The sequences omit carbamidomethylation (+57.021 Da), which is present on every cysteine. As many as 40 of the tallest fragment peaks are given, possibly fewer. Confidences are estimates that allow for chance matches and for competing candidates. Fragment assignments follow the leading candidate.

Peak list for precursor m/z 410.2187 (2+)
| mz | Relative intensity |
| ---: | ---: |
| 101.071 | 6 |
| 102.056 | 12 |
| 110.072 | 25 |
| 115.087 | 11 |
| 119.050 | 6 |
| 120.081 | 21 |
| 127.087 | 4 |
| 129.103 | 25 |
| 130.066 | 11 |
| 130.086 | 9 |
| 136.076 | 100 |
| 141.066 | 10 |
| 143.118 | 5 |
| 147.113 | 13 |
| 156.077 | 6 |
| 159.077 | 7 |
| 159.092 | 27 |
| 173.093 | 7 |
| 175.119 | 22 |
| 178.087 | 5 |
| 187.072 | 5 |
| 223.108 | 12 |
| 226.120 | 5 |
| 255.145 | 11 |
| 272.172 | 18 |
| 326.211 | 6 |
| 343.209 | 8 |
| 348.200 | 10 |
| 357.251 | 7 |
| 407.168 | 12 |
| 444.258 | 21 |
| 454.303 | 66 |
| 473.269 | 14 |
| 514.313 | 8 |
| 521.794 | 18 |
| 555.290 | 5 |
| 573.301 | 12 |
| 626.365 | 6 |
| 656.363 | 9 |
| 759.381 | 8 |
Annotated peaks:
129.103: y1-H2O+
130.086: y1-NH3+
136.076: immonium Y
147.113: y1+
223.108: a2+
357.251: y3+
454.303: y4+
656.363: y6+
Likeliest peptide: YSDPPLK
P(correct): 0.95
Formula: C38H58N8O12
Calculated mass: 818.4174 Da
Precursor mass error: +6.6 ppm
Intensity explained: 41%
Bonds covered: 4 of 6
Cleavage: one end was not made by the enzyme
Stretches of unproven order: S2-D3, P5-L6

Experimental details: The sample originates from Homo sapiens. Sample conditions: strain: SK-MEL-103; material: cells; treatment: bait: empty vector (FLAG-S); extract: tandem affinity purification (anti-FLAG then S-protein). Digestion was done with trypsin. Fragment spectra were generated by HCD and measured on Q Exactive.